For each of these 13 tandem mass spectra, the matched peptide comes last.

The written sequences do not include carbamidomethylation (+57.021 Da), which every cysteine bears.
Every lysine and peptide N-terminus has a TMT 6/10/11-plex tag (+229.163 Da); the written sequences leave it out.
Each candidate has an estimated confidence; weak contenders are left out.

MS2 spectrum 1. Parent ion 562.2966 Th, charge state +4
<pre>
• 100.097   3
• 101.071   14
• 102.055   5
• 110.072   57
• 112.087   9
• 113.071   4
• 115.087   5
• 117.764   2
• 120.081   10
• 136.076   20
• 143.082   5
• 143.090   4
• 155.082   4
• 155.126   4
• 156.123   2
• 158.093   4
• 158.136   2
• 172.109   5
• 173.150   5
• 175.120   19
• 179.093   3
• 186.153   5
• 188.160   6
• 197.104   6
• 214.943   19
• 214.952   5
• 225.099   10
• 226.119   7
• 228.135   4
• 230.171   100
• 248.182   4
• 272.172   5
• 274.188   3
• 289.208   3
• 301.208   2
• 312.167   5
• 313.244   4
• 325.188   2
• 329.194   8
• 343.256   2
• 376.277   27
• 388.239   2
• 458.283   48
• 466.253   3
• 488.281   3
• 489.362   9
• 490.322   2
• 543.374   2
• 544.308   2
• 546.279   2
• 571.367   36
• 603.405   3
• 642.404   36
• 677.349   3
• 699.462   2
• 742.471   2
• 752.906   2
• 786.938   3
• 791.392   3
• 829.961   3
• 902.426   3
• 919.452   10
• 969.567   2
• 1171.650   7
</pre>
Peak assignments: y_1 +R 175.120 | y_2 +P 272.172 | y_3 +G 329.194 | y_4 +H 466.253 | y_6 +NP 677.349 | y_7 +N 791.392 | y_8 +Q 919.452 | b_1 +L 343.256 | b_2 +D 458.283 | b_3 +L 571.367 | b_4 +A 642.404 | y_1-NH3 158.093 | y_3-NH3 312.167 | y_5-NH3 546.279 | y_8-NH3 902.426 | a_3 543.374 | internal-GP 155.082 | internal-SH-CO 197.104 | internal-SH 225.099 | internal-VQ 228.135 | immonium Q 101.071 | immonium H 110.072 | immonium R-NH3 112.087 | immonium Y 136.076 | tag ion 230.171
Peptide: LDLAVQAYSHQNNPHGPR
Reliability: 99%
Taxon: Homo sapiens; Measured neutral mass: 2245.157 Da

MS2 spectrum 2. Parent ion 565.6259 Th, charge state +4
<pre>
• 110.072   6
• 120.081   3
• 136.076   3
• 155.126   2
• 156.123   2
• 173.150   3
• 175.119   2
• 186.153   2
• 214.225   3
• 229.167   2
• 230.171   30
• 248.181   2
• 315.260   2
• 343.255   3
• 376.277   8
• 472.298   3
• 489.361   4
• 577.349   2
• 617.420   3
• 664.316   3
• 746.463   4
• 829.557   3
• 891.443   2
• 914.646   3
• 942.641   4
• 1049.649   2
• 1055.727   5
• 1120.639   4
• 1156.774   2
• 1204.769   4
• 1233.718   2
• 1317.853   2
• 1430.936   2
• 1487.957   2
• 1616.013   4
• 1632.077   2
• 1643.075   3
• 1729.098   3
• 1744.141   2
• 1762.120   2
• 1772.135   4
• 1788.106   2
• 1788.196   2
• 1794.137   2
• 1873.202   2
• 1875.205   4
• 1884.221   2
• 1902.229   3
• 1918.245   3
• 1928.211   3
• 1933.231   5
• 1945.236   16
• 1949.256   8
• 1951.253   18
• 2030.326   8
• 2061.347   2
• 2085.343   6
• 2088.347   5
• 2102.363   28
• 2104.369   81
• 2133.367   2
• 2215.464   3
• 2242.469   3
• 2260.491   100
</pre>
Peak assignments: y_1 +K 376.277 | y_2 +L 489.361 | y_3 +Q 617.420 | y_4 +E 746.463 | y_6 +TK 1204.769 | y_7 +L 1317.853 | y_8 +L 1430.936 | y_9 +K 1788.196 | b_1 +L 343.255 | b_2 +E 472.298 | b_3 +K 829.557 | b_4 +L 942.641 | b_5 +L 1055.727 | b_6 +T 1156.774 | b_8 +KE 1643.075 | b_10 +QL 1884.221 | a_1 315.260 | a_4 914.646 | tag ion 230.171
Peptide: LEKLLTKEQLK
Reliability: 90%
Taxon: Homo sapiens; Measured neutral mass: 2258.474 Da

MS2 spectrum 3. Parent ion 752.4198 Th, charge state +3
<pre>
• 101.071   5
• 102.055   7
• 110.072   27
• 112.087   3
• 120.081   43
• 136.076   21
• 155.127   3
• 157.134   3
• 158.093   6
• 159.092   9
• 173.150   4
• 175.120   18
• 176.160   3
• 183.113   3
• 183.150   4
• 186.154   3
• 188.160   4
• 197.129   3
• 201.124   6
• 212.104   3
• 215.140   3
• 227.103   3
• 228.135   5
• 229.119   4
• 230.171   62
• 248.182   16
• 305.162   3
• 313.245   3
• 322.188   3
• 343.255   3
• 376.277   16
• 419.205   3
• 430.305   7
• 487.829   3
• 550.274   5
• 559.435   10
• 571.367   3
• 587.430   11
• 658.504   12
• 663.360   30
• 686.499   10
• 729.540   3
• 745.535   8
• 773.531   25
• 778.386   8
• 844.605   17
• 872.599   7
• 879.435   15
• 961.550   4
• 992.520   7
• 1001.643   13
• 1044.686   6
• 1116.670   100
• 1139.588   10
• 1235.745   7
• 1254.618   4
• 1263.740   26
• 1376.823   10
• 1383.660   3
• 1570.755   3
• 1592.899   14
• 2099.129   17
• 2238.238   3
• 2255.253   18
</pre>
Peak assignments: y_1 +R 175.120 | y_2 +F 322.188 | y_4 +NN 550.274 | y_5 +L 663.360 | y_6 +D 778.386 | y_7 +T 879.435 | y_8 +L 992.520 | y_9 +F 1139.588 | y_10 +D 1254.618 | y_11 +E 1383.660 | b_1 +K 587.430 | b_2 +V 686.499 | b_3 +S 773.531 | b_4 +V 872.599 | b_5 +E 1001.643 | b_6 +D 1116.670 | b_7 +F 1263.740 | b_8 +L 1376.823 | b_10 +TD 1592.899 | y_1-NH3 158.093 | y_2-NH3 305.162 | y_3-NH3 419.205 | a_1 559.435 | a_2 658.504 | a_3 745.535 | a_4 844.605 | a_7 1235.745 | precursor 2255.253 | internal-LT-H2O 197.129 | internal-VE-CO 201.124 | internal-LT 215.140 | internal-LN 228.135 | internal-VE 229.119 | immonium E 102.055 | immonium R-NH3 112.087 | immonium F 120.081 | tag ion 230.171
Peptide: KVSVEDFLTDLNNFR
Reliability: 99%
Taxon: Homo sapiens; Measured neutral mass: 2254.238 Da

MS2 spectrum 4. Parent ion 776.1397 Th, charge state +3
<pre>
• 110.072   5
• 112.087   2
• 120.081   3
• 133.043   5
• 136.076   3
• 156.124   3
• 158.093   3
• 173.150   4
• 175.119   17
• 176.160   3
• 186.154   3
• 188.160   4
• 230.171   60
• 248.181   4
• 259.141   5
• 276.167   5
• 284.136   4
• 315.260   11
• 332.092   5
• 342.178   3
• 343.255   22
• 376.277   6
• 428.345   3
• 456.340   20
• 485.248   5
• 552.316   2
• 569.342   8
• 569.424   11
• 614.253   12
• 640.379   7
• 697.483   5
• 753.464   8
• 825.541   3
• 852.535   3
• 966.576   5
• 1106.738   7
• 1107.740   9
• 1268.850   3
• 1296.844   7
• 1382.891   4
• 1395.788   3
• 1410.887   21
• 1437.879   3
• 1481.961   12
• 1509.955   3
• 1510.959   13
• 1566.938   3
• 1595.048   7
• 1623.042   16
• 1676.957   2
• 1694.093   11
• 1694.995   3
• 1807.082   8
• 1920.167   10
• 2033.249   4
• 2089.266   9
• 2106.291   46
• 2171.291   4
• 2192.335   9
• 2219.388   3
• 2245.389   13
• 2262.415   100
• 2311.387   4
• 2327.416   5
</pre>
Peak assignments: y_1 +R 175.119 | y_2 +T 276.167 | b_1 +L 343.255 | b_2 +L 456.340 | b_3 +I 569.424 | b_4 +Q 697.483 | b_5 +Q 825.541 | b_7 +NK 1296.844 | b_8 +N 1410.887 | b_9 +V 1509.955 | b_10 +I 1623.042 | y_1-NH3 158.093 | y_2-NH3 259.141 | y_5-CH4SO 569.342 | y_6-CH4SO 640.379 | y_7-CH4SO 753.464 | y_8-CH4SO 852.535 | y_9-CH4SO 966.576 | y_11-CH4SO 1437.879 | y_14-CH4SO 1807.082 | y_15-CH4SO 1920.167 | b_14-H2O 2033.249 | a_1 315.260 | a_2 428.345 | a_7 1268.850 | a_8 1382.891 | a_9 1481.961 | a_10 1595.048 | immonium R-NH3 112.087 | tag ion 230.171
Peptide: LLIQQNKNVIAPLM[+15.9949]TR
Reliability: 99%
Taxon: Homo sapiens; Measured neutral mass: 2325.397 Da

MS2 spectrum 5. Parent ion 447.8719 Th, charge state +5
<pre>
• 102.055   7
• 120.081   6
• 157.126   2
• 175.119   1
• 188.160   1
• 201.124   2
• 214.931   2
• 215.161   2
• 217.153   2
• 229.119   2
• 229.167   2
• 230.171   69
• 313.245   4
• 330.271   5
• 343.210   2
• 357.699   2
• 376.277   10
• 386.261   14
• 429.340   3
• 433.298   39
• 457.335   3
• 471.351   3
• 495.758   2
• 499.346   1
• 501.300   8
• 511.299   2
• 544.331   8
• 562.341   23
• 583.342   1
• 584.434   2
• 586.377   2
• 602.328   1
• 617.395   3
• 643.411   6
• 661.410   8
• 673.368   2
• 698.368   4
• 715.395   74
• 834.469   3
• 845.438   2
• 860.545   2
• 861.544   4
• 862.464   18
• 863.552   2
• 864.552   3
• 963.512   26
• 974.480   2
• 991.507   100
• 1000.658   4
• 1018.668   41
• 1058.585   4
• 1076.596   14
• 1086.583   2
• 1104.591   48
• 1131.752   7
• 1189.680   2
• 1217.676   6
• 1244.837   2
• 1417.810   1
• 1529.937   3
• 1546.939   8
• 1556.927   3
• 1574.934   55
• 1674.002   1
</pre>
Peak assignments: y_1 +K 376.277 | y_2 +G 433.298 | y_2^2 217.153 | y_3 +E 562.341 | y_4 +V 661.410 | y_5 +K 1018.668 | y_6 +I 1131.752 | y_7 +L 1244.837 | b_2 +RD 501.300 | b_4 +VD 715.395 | b_5 +F 862.464 | b_6 +E 991.507 | b_7 +L 1104.591 | b_8 +I 1217.676 | b_9 +K 1574.934 | b_10 +V 1674.002 | y_3-H2O 544.331 | y_5-H2O 1000.658 | b_3-NH3 583.342 | b_4-NH3 698.368 | b_5-NH3 845.438 | b_6-NH3 974.480 | b_7-H2O 1086.583 | b_9-H2O 1556.927 | a_5 834.469 | a_6 963.512 | a_7 1076.596 | a_8 1189.680 | a_9 1546.939 | internal-VE-CO 201.124 | internal-VE 229.119 | internal-KV-CO 429.340 | internal-KV 457.335 | internal-IK 471.351 | internal-LIK 584.434 | internal-KVE 586.377 | immonium E 102.055 | immonium F 120.081 | tag ion 230.171
Peptide: RDVDFELIKVEGK
Reliability: 99%
Taxon: Homo sapiens; Measured neutral mass: 2234.323 Da

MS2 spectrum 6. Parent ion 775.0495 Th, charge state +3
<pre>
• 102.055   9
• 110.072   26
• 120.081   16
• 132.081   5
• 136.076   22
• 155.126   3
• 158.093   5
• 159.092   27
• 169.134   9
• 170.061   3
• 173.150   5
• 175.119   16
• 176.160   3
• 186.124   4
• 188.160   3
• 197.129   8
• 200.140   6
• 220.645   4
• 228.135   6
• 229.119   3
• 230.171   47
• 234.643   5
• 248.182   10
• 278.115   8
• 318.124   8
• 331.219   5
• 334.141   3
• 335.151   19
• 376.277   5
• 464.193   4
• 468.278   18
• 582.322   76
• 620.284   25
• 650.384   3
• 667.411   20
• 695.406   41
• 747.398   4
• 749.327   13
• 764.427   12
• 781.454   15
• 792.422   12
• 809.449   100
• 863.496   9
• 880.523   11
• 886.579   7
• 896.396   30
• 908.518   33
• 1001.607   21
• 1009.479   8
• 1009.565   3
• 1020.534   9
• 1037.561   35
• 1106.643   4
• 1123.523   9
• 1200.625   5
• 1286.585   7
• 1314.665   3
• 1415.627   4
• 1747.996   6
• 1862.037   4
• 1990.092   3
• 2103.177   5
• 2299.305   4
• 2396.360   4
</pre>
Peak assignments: y_1 +R 175.119 | y_2 +C 335.151 | y_3 +E 464.193 | y_5 +GV 620.284 | y_6 +E 749.327 | y_7 +F 896.396 | y_8 +I 1009.479 | y_9 +N 1123.523 | y_10 +Y 1286.585 | y_11 +E 1415.627 | b_1 +T 331.219 | b_2 +H 468.278 | b_2^2 234.643 | b_3 +N 582.322 | b_4 +L 695.406 | b_5 +N 809.449 | b_6 +V 908.518 | b_7 +E 1037.561 | b_8 +Y 1200.625 | b_9 +N 1314.665 | y_1-NH3 158.093 | y_2-NH3 318.124 | b_5-NH3 792.422 | b_7-NH3 1020.534 | a_4 667.411 | a_5 781.454 | a_6 880.523 | a_7 1009.565 | internal-NL-CO 200.140 | internal-NL 228.135 | internal-VE 229.119 | internal-YN 278.115 | internal-FEG 334.141 | immonium E 102.055 | immonium H 110.072 | immonium F 120.081 | immonium Y 136.076 | tag ion 230.171
Peptide: THNLNVEYNIFEGVECR
Reliability: 99%
Taxon: Homo sapiens; Measured neutral mass: 2322.127 Da

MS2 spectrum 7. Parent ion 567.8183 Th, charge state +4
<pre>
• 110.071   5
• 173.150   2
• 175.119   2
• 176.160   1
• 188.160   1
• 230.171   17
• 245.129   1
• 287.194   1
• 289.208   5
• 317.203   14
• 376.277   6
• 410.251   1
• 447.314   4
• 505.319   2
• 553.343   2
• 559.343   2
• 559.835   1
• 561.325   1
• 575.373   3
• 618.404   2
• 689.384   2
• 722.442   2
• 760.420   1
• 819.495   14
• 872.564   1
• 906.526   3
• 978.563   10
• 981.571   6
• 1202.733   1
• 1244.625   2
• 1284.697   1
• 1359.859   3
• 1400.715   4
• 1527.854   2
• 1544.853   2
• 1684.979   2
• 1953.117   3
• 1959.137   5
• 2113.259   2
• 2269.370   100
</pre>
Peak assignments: y_1 +K 376.277 | y_2 +E 505.319 | y_3 +I 618.404 | b_1 +S 317.203 | b_9 1244.625 | b_11 +VG 1400.715 | a_1 289.208 | immonium H 110.071 | tag ion 230.171
Peptide: SHRDPYATSVGHLIEK
Reliability: 90%
Taxon: Homo sapiens; Measured neutral mass: 2267.244 Da

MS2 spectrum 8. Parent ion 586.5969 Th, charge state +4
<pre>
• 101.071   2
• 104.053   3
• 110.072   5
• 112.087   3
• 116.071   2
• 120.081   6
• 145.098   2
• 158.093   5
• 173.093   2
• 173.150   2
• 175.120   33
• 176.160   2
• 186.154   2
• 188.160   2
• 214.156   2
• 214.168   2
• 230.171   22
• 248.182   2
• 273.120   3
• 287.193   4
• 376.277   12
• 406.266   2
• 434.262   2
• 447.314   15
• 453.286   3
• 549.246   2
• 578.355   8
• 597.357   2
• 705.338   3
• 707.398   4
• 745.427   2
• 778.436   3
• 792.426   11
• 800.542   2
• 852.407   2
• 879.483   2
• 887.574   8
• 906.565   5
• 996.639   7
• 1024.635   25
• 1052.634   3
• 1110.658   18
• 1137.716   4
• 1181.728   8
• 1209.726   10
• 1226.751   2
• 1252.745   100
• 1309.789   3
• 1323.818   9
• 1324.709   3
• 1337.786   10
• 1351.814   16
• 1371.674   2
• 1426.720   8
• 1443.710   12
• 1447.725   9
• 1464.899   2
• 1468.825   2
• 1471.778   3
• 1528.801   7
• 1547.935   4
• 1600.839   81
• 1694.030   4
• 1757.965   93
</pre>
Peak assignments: y_1 +K 376.277 | y_2 +A 447.314 | y_3 +M 578.355 | y_4 +E 707.398 | y_5 +A 778.436 | y_6 +T 879.483 | b_3 +NKV 800.542 | b_4 +S 887.574 | b_5 +H 1024.635 | b_6 +I 1137.716 | b_7 +D 1252.745 | b_8 +V 1351.814 | b_9 +I 1464.899 | b_10-H2O 1547.935 | a_5 996.639 | a_8 1323.818 | immonium M 104.053 | immonium H 110.072 | tag ion 230.171
Peptide: NKVSHIDVITAEMAK
Reliability: 99%
Taxon: Homo sapiens; Measured neutral mass: 2342.358 Da

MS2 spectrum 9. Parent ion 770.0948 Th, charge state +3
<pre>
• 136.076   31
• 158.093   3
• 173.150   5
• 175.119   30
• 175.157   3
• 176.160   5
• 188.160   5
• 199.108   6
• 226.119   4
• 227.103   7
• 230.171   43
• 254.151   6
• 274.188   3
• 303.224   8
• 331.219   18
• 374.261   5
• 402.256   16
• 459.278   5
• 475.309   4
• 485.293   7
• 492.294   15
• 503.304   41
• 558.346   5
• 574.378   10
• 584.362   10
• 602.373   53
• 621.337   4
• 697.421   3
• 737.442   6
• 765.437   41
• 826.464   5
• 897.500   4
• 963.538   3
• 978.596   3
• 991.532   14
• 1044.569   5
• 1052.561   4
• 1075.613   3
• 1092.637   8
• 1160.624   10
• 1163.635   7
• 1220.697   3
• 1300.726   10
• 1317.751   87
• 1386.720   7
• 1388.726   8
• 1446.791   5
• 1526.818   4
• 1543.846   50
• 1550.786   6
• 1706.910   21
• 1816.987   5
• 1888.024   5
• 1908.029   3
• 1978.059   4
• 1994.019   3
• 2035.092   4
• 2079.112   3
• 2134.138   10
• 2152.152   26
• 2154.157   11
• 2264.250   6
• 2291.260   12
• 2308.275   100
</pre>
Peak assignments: y_1 +R 175.119 | y_2 +V 274.188 | y_4 +AF 492.294 | y_5 +E 621.337 | y_6 +K 978.596 | y_7 +N 1092.637 | y_8 +Q 1220.697 | y_9 +P 1317.751 | y_10 +E 1446.791 | y_11 +P 1543.846 | y_12 +Y 1706.910 | y_15 +ATV 1978.059 | b_1 +T 331.219 | b_2 +A 402.256 | b_3 +T 503.304 | b_4 +V 602.373 | b_5 +Y 765.437 | b_7 +PE 991.532 | b_12 1816.987 | b_13 +A 1888.024 | b_14 +F 2035.092 | y_1-NH3 158.093 | y_7-NH3 1075.613 | y_9-NH3 1300.726 | y_11-NH3 1526.818 | b_3-H2O 485.293 | b_4-H2O 584.362 | a_1 303.224 | a_2 374.261 | a_3 475.309 | a_4 574.378 | a_5 737.442 | a_7 963.538 | precursor 2308.275 | internal-PE-CO 199.108 | internal-PQ 226.119 | internal-PE 227.103 | internal-KEA 558.346 | internal-PQNK 697.421 | internal-PQNKE 826.464 | internal-PQNKEA 897.500 | immonium Y 136.076 | tag ion 230.171
Peptide: TATVYPEPQNKEAFVR
Reliability: 99%
Taxon: Homo sapiens; Measured neutral mass: 2307.263 Da

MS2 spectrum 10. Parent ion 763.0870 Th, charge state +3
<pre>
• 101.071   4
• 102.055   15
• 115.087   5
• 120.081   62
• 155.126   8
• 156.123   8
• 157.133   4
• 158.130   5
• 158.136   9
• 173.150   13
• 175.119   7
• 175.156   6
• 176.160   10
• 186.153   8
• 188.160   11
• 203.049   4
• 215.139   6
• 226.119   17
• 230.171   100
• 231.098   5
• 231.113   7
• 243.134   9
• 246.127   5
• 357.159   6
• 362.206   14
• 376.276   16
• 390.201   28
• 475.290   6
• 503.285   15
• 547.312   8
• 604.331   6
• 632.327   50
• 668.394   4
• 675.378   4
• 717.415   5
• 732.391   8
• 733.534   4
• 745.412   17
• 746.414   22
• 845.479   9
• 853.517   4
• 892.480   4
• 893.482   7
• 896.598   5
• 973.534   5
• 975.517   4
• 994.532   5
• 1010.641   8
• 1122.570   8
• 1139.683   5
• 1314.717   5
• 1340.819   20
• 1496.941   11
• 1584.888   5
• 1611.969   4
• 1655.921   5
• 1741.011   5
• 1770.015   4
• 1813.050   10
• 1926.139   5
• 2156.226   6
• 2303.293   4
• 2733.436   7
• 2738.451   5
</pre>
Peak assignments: y_1 +R 175.119 | y_7 675.378 | y_8 +A 746.414 | y_13 1314.717 | b_3 +VAM[+15.9949] 547.312 | b_5 +AN 732.391 | b_6 +I 845.479 | b_7 +Q 973.534 | b_5-CH4SO 668.394 | immonium Q 101.071 | tag ion 230.171
Peptide: VAM[+15.9949]ANIQPQMLVAGATSIAR
Reliability: 90%
Taxon: Homo sapiens; Measured neutral mass: 2286.239 Da

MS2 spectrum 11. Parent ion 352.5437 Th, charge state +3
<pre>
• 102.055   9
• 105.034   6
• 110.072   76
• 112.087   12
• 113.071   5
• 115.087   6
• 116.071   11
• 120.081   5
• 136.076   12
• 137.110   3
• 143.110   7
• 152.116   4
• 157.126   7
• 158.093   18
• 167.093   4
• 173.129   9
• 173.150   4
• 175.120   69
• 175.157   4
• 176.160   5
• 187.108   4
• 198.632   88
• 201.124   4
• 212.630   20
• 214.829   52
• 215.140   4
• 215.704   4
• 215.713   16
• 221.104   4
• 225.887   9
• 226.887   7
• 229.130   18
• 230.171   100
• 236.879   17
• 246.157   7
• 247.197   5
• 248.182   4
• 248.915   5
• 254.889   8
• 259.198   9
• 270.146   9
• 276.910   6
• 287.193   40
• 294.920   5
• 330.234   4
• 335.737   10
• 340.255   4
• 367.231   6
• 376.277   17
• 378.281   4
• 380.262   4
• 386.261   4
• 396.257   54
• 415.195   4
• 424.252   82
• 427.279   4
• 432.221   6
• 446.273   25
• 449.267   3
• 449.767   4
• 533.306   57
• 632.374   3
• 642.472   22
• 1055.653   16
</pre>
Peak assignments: y_1 +R 175.120 | y_2 +A 246.157 | y_4 +SL 446.273 | y_5 +S 533.306 | y_6 +V 632.374 | b_1 +G 287.193 | b_2 +H 424.252 | b_2^2 212.630 | y_1-NH3 158.093 | y_2-NH3 229.130 | a_1 259.198 | a_2 396.257 | internal-SL-CO 173.129 | internal-VS 187.108 | internal-SL 201.124 | immonium H 110.072 | immonium R-NH3 112.087 | tag ion 230.171
Peptide: GHVSSLAR
Reliability: 99%
Taxon: Homo sapiens; Measured neutral mass: 1054.609 Da

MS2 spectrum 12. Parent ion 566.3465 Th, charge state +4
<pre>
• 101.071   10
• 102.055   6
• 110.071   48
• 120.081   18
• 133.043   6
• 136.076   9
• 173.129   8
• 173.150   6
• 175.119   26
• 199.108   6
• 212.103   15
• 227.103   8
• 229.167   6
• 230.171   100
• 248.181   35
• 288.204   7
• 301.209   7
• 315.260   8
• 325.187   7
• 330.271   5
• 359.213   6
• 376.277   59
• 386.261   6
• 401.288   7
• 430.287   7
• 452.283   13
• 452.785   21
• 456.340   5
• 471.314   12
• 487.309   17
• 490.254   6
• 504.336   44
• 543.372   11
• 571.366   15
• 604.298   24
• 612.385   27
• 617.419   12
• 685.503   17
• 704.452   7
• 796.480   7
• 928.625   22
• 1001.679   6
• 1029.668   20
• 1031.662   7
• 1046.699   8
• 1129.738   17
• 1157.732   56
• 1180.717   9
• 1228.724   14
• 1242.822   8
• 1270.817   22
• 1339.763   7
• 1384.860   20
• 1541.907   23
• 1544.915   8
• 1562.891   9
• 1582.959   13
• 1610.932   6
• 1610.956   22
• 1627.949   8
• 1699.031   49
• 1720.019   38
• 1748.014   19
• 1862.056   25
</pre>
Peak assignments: y_1 +K 376.277 | y_2 +Q 504.336 | y_3 +L 617.419 | y_4 +S 704.452 | b_2 +II 456.340 | b_3 +D 571.366 | b_4 +K 928.625 | b_5 +T 1029.668 | b_6 +Q 1157.732 | b_7 +L 1270.817 | b_8 +N 1384.860 | y_2-NH3 487.309 | b_10-NH3 1541.907 | b_11-H2O 1627.949 | a_1 315.260 | a_3 543.372 | a_5 1001.679 | a_6 1129.738 | a_7 1242.822 | immonium Q 101.071 | tag ion 230.171
Peptide: IIDKTQLNSSSLQK
Reliability: 99%
Taxon: Homo sapiens; Measured neutral mass: 2261.357 Da

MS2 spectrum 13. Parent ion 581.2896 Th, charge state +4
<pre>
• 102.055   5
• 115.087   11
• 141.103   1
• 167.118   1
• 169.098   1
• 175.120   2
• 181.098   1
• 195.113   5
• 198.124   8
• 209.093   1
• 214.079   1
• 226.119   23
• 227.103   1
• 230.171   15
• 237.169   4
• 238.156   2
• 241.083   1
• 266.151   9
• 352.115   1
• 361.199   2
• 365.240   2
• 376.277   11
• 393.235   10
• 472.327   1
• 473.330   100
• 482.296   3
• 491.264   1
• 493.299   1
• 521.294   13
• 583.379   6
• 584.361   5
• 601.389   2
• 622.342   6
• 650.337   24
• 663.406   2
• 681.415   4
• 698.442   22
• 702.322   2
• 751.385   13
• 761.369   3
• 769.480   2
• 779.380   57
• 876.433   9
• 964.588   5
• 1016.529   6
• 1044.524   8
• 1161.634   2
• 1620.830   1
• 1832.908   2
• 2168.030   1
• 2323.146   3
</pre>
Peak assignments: y_1 +R 175.120 | y_2 +W 361.199 | y_5 +PDE 702.322 | b_10 1620.830 | b_12 +PD 1832.908 | immonium E 102.055 | tag ion 230.171
Peptide: CEAMAAEKRDPDEWR
Reliability: 90%
Taxon: Homo sapiens; Measured neutral mass: 2321.129 Da

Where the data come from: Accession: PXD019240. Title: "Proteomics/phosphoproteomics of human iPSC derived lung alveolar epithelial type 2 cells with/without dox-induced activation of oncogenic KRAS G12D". The origin of the sample is Homo sapiens. Proteolysis: trypsin. The experiment used Q Exactive HF-X as its mass spectrometer. Where isotope peaks gave a fragment's charge, it was converted to its singly charged m/z.